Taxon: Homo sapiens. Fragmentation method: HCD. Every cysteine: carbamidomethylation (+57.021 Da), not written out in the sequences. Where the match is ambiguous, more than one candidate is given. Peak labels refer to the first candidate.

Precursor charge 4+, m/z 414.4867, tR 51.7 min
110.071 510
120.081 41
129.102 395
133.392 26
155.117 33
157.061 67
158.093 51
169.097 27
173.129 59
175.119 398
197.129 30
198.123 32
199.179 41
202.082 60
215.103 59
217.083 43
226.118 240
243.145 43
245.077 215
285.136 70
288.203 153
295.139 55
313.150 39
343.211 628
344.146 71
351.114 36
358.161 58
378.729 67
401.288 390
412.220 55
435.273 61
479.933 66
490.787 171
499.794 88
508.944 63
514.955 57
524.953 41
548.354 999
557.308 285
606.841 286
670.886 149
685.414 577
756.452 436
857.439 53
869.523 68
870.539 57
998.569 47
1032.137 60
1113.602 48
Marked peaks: y1 +R 175.12, y2 +L 288.20, y3 +L 401.29, y4 +F 548.35, y5 +H 685.41, y5++ 343.21, y6 +A 756.45, y6++ 378.73, y7++ +L 435.27, y8 +E 998.57, y8++ 499.79, y9 +D 1113.60, y9++ 557.31, y10++ +V 606.84, y11++ +K 670.89, y1-NH3 158.09, y8-H2O++ 490.79, a2 173.13, internal-SN 202.08, internal-VD 215.10, internal-DE-CO 217.08, internal-NK 243.15, internal-DE 245.08, internal-HF 285.14, internal-VDE 344.15, internal-DEL 358.16, imm H 110.07, imm F 120.08
Matches:
#1 LSNKVDELAHFLLR (prob. 0.99)
Modified residues: none
Monoisotopic mass: 1653.9202 Da
Backbone bonds with an ion: 11 of 13
Protein match: Melanoma-associated antigen 4 (MAGEA4, P43358)
Location: 110-123
Organism: Homo sapiens
Measured neutral mass: 1653.918 Da